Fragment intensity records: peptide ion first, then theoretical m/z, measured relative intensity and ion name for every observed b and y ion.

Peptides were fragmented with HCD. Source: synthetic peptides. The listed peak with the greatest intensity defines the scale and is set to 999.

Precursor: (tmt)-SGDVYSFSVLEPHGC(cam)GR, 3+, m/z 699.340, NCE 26
m_z = 175.119 | rel = 70 | assignment = y1;
m_z = 293.629 | rel = 50 | assignment = y5^2;
m_z = 342.156 | rel = 360 | assignment = y6^2;
m_z = 406.677 | rel = 30 | assignment = y7^2;
m_z = 449.193 | rel = 100 | assignment = y4;
m_z = 463.219 | rel = 100 | assignment = y8^2;
m_z = 489.251 | rel = 40 | assignment = b3;
m_z = 512.753 | rel = 60 | assignment = y9^2;
m_z = 556.269 | rel = 70 | assignment = y10^2;
m_z = 586.251 | rel = 30 | assignment = y5;
m_z = 588.319 | rel = 140 | assignment = b4;
m_z = 629.803 | rel = 30 | assignment = y11^2;
m_z = 683.304 | rel = 999 | assignment = y6;
m_z = 751.382 | rel = 220 | assignment = b5;
m_z = 812.347 | rel = 370 | assignment = y7;
m_z = 824.414 | rel = 60 | assignment = b13^2;
m_z = 838.414 | rel = 200 | assignment = b6;
m_z = 925.431 | rel = 390 | assignment = y8;
m_z = 985.483 | rel = 100 | assignment = b7;
m_z = 1024.499 | rel = 70 | assignment = y9;
m_z = 1072.515 | rel = 150 | assignment = b8;
m_z = 1111.531 | rel = 100 | assignment = y10;
m_z = 1171.583 | rel = 140 | assignment = b9;
m_z = 1284.667 | rel = 80 | assignment = b10;
m_z = 1413.710 | rel = 140 | assignment = b11

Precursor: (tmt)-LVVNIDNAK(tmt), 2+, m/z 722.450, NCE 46
m_z = 343.254 | rel = 999 | assignment = b1;
m_z = 376.276 | rel = 200 | assignment = y1;
m_z = 442.323 | rel = 539 | assignment = b2;
m_z = 447.313 | rel = 110 | assignment = y2;
m_z = 541.391 | rel = 200 | assignment = b3;
m_z = 561.356 | rel = 180 | assignment = y3;
m_z = 655.434 | rel = 210 | assignment = b4;
m_z = 676.383 | rel = 80 | assignment = y4;
m_z = 768.518 | rel = 20 | assignment = b5;
m_z = 789.467 | rel = 30 | assignment = y5;
m_z = 883.545 | rel = 60 | assignment = b6;
m_z = 903.510 | rel = 30 | assignment = y6;
m_z = 997.588 | rel = 10 | assignment = b7;
m_z = 1002.578 | rel = 20 | assignment = y7

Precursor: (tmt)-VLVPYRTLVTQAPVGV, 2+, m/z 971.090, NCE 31
m_z = 274.176 | rel = 83 | assignment = y3;
m_z = 329.239 | rel = 416 | assignment = b1;
m_z = 371.229 | rel = 833 | assignment = y4;
m_z = 442.266 | rel = 208 | assignment = y5;
m_z = 442.323 | rel = 500 | assignment = b2;
m_z = 541.391 | rel = 749 | assignment = b3;
m_z = 635.908 | rel = 83 | assignment = b9^2;
m_z = 750.461 | rel = 416 | assignment = b11^2;
m_z = 785.980 | rel = 999 | assignment = b12^2;
m_z = 834.506 | rel = 208 | assignment = b13^2;
m_z = 884.040 | rel = 541 | assignment = b14^2;
m_z = 912.551 | rel = 291 | assignment = b15^2;
m_z = 1270.808 | rel = 83 | assignment = b9;
m_z = 1400.790 | rel = 375 | assignment = y13;
m_z = 1499.915 | rel = 166 | assignment = b11;
m_z = 1570.952 | rel = 250 | assignment = b12;
m_z = 1612.942 | rel = 83 | assignment = y15

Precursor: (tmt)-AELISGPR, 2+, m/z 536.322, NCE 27
m_z = 175.119 | rel = 734 | assignment = y1;
m_z = 272.172 | rel = 245 | assignment = y2;
m_z = 301.207 | rel = 816 | assignment = b1;
m_z = 329.193 | rel = 306 | assignment = y3;
m_z = 416.225 | rel = 224 | assignment = y4;
m_z = 430.250 | rel = 999 | assignment = b2;
m_z = 529.309 | rel = 245 | assignment = y5;
m_z = 543.334 | rel = 795 | assignment = b3;
m_z = 642.393 | rel = 530 | assignment = y6;
m_z = 656.418 | rel = 979 | assignment = b4;
m_z = 743.450 | rel = 632 | assignment = b5;
m_z = 771.436 | rel = 347 | assignment = y7;
m_z = 800.472 | rel = 591 | assignment = b6;
m_z = 897.524 | rel = 163 | assignment = b7

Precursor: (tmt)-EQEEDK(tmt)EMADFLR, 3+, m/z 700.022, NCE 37
m_z = 175.119 | rel = 355 | assignment = y1;
m_z = 288.203 | rel = 22 | assignment = y2;
m_z = 359.213 | rel = 133 | assignment = b1;
m_z = 435.271 | rel = 577 | assignment = y3;
m_z = 487.271 | rel = 67 | assignment = b2;
m_z = 550.298 | rel = 22 | assignment = y4;
m_z = 609.324 | rel = 67 | assignment = b6^2;
m_z = 616.314 | rel = 89 | assignment = b3;
m_z = 619.842 | rel = 400 | assignment = y8^2;
m_z = 621.336 | rel = 22 | assignment = y5;
m_z = 673.846 | rel = 200 | assignment = b7^2;
m_z = 677.355 | rel = 89 | assignment = y9^2;
m_z = 739.366 | rel = 89 | assignment = b8^2;
m_z = 741.877 | rel = 44 | assignment = y10^2;
m_z = 745.357 | rel = 67 | assignment = b4;
m_z = 752.376 | rel = 89 | assignment = y6;
m_z = 774.884 | rel = 67 | assignment = b9^2;
m_z = 806.398 | rel = 44 | assignment = y11^2;
m_z = 832.398 | rel = 999 | assignment = b10^2;
m_z = 860.383 | rel = 244 | assignment = b5;
m_z = 870.427 | rel = 89 | assignment = y12^2;
m_z = 881.419 | rel = 44 | assignment = y7;
m_z = 905.932 | rel = 178 | assignment = b11^2;
m_z = 962.474 | rel = 222 | assignment = b12^2

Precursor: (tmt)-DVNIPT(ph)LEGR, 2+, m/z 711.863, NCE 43
m_z = 175.119 | rel = 330 | assignment = y1;
m_z = 232.140 | rel = 509 | assignment = y2;
m_z = 345.197 | rel = 699 | assignment = b1;
m_z = 361.183 | rel = 50 | assignment = y3;
m_z = 444.266 | rel = 280 | assignment = b2;
m_z = 474.267 | rel = 90 | assignment = y4;
m_z = 558.308 | rel = 999 | assignment = b3;
m_z = 671.393 | rel = 280 | assignment = b4;
m_z = 768.445 | rel = 20 | assignment = b5

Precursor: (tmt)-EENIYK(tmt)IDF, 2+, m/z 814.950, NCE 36
m_z = 166.086 | rel = 30 | assignment = y1;
m_z = 359.213 | rel = 250 | assignment = b1;
m_z = 488.255 | rel = 290 | assignment = b2;
m_z = 602.298 | rel = 569 | assignment = b3;
m_z = 618.355 | rel = 559 | assignment = b6^2;
m_z = 674.897 | rel = 190 | assignment = b7^2;
m_z = 715.382 | rel = 579 | assignment = b4;
m_z = 732.411 | rel = 999 | assignment = b8^2;
m_z = 751.455 | rel = 230 | assignment = y4;
m_z = 878.446 | rel = 390 | assignment = b5;
m_z = 914.518 | rel = 350 | assignment = y5;
m_z = 1027.603 | rel = 90 | assignment = y6;
m_z = 1141.646 | rel = 120 | assignment = y7;
m_z = 1270.688 | rel = 150 | assignment = y8

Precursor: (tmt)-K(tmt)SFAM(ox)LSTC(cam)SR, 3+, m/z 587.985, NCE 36
m_z = 175.119 | rel = 563 | assignment = y1;
m_z = 262.151 | rel = 127 | assignment = y2;
m_z = 294.218 | rel = 327 | assignment = b1^2;
m_z = 337.734 | rel = 363 | assignment = b2^2;
m_z = 411.268 | rel = 836 | assignment = b3^2;
m_z = 422.182 | rel = 200 | assignment = y3;
m_z = 446.786 | rel = 999 | assignment = b4^2;
m_z = 520.304 | rel = 490 | assignment = b5^2;
m_z = 523.229 | rel = 345 | assignment = y4;
m_z = 576.846 | rel = 236 | assignment = b6^2;
m_z = 610.261 | rel = 763 | assignment = y5;
m_z = 620.362 | rel = 200 | assignment = b7^2;
m_z = 670.886 | rel = 109 | assignment = b8^2;
m_z = 674.460 | rel = 36 | assignment = b2;
m_z = 723.345 | rel = 563 | assignment = y6;
m_z = 750.901 | rel = 73 | assignment = b9^2;
m_z = 794.417 | rel = 73 | assignment = b10^2;
m_z = 821.529 | rel = 54 | assignment = b3;
m_z = 870.381 | rel = 54 | assignment = y7;
m_z = 892.566 | rel = 91 | assignment = b4;
m_z = 941.418 | rel = 91 | assignment = y8;
m_z = 1175.518 | rel = 54 | assignment = y10